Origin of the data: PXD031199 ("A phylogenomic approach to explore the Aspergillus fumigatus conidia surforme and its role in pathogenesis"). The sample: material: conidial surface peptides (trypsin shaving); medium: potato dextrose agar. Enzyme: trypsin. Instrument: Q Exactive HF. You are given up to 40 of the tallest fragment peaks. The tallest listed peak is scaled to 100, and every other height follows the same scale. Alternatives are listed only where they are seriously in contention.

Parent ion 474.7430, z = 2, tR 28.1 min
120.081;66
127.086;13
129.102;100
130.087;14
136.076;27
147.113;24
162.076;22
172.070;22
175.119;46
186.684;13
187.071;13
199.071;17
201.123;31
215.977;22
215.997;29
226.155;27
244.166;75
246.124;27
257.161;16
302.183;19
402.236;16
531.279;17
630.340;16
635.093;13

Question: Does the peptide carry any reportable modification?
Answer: No, none to report.

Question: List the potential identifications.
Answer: NGFVESAPK [99%]

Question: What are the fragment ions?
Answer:
ion	m/z
immonium F	120.08
y1-H2O	129.10
y1-NH3	130.09
y1	147.11
b2	172.07
y2-H2O	226.16
y2	244.17
y4	402.24
y5	531.28
y6	630.34

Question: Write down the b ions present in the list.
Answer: b2.